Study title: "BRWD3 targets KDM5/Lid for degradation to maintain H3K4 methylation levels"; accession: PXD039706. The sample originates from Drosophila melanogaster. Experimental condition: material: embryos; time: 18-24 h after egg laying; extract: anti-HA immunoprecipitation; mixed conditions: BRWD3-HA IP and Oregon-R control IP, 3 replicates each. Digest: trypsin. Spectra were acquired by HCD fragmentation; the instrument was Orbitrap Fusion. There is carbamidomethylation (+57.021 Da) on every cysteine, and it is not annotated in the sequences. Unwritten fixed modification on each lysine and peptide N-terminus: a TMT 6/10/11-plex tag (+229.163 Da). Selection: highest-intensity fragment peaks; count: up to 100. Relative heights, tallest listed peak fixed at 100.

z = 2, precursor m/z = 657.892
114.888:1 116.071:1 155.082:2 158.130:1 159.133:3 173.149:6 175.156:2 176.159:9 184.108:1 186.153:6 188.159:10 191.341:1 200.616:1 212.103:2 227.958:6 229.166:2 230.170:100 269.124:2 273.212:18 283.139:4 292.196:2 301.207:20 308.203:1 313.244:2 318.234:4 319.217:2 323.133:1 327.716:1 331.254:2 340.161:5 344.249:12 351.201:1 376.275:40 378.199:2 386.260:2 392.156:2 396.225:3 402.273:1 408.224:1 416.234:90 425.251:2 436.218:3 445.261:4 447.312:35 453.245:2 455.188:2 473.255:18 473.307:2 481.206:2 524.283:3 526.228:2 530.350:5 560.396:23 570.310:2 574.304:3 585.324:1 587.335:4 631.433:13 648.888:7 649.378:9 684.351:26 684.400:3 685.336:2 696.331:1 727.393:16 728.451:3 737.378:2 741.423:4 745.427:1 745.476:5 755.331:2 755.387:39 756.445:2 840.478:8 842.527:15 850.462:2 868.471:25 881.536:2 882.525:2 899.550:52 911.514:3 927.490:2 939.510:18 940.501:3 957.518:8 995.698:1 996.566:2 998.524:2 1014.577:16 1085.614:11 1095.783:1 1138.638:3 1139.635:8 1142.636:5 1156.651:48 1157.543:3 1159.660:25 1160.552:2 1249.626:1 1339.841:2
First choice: ADGPNALAK - 99%
Modifications: only the fixed ones | Chemical formula: C52[13C]8H101N13[15N]2O17 | Theoretical neutral mass: 1313.7709 Da | Cleavages seen: 8 of 8 | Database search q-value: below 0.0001 | Neutral mass: 1313.769 Da | Order not shown by the fragments: none
Peak assignments: 155.082 int. GP, 184.108 int. PN-CO, 212.103 int. PN, 230.170 intact tag, 269.124 int. GPN, 273.212 a1, 283.139 int. PNA, 301.207 b1, 340.161 int. GPNA, 376.275 y1, 396.225 int. PNAL, 416.234 b2, 445.261 a3, 447.312 y2, 473.255 b3, 560.396 y3, 570.310 b4, 631.433 y4, 648.888 parent-H2O 2+, 649.378 parent-NH3 2+, 684.351 b5, 727.393 a6, 728.451 y5-NH3, 737.378 b6-H2O, 745.476 y5, 755.387 b6, 840.478 a7, 842.527 y6, 850.462 b7-H2O, 868.471 b7, 882.525 y7-NH3, 899.550 y7, 911.514 a8, 939.510 b8, 996.566 y8-H2O, 1014.577 y8